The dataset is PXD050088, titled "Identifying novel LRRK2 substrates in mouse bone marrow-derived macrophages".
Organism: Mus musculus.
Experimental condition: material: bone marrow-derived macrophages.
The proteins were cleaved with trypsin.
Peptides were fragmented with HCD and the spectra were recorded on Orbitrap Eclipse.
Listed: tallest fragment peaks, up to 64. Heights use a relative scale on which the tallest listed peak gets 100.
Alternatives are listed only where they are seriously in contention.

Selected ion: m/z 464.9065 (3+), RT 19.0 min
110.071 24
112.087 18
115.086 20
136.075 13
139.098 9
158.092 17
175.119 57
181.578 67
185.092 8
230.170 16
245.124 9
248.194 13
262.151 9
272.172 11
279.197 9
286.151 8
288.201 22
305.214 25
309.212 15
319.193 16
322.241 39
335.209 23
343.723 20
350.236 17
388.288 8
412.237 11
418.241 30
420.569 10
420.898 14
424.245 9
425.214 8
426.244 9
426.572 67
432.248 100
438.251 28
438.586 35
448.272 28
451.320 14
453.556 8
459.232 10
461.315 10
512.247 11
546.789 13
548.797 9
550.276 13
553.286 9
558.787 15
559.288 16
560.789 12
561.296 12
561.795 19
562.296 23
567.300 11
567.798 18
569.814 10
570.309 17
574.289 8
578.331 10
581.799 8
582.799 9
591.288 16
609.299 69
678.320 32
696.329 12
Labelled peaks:
m/z 175.119: y1
m/z 262.151: y2
m/z 425.214: y3
m/z 512.247: y4
m/z 609.299: y5
m/z 461.315: b1
m/z 309.212: b2²⁺
m/z 158.092: y1-NH3
m/z 245.124: y2-NH3
m/z 591.288: y5-H2O
m/z 678.320: y6-H3PO4
m/z 343.723: b3-H3PO4²⁺
m/z 432.248: precursor-H3PO4³⁺
m/z 459.232: precursor-NH3³⁺
m/z 112.087: imm(R-NH3)
m/z 136.075: imm(Y)
m/z 305.214: intact tag
Call: (tmtpro)-RRS(ph)PSYSR 99%
Mods: a TMTpro tag on the N-terminus and phosphorylation on S3 | Formula: C49[13C]7H95N18[15N]2O19P | Intensity explained: 35% | Backbone bonds with an ion: 7 of 7 | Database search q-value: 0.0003 | Stretches of unproven order: none